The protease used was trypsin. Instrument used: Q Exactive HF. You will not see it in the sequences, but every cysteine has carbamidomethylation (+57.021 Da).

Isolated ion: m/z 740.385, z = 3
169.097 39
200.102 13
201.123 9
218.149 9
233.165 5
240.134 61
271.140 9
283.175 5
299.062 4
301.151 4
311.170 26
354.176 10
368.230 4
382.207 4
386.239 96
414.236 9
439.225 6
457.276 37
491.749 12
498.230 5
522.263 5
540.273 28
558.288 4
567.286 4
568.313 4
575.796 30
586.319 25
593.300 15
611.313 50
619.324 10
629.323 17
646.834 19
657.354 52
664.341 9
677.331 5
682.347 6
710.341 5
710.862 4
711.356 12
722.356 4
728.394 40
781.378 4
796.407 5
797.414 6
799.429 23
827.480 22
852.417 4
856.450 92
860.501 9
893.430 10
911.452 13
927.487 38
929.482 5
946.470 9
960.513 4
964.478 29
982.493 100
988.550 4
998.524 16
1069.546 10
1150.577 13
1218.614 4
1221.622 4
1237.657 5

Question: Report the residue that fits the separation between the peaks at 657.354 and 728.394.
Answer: For a gap of 71.040, the match is alanine (A), with residue mass 71.037.

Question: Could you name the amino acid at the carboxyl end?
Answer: That is lysine (K).

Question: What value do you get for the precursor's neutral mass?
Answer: 2218.133 Da; that is (m/z − 1.00728) times 3.

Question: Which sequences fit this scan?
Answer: IGSGVGSAPAGGAPAAAAGAAAEAPAAK (very strong, 99%)

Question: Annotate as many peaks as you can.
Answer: 169.097 internal AP, 200.102 internal AAG, 201.123 y2-NH3, 218.149 y2, 240.134 b3-H2O, 271.140 internal AAAG, 301.151 internal GSGV, 311.170 internal APAA, 354.176 internal PAGGA, 368.230 y4-H2O, 382.207 internal PAAAA, 386.239 y4, 414.236 b5, 439.225 internal PAAAAG, 457.276 y5, 540.273 b7-H2O, 558.288 b7, 568.313 y6-H2O, 586.319 y6, 611.313 b8-H2O, 619.324 y15^2+, 629.323 b8, 657.354 y7, 728.394 y8, 797.414 b10, 799.429 y9, 856.450 y10, 911.452 b12, 927.487 y11, 964.478 b13-H2O, 982.493 b13, 998.524 y12, 1150.577 b15, 1221.622 b16, 1237.657 y15

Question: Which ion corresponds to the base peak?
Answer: Peak m/z 982.493 -> b13: the first 13 residues (IGSGVGSAPAGGA), charge 1+.

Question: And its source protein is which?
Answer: Large ribosomal subunit protein P1 (100117550, A0A7M7G3F8), residues 63 to 90.

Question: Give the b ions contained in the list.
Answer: b5, b7, b8, b10, b12, b13, b15 and b16.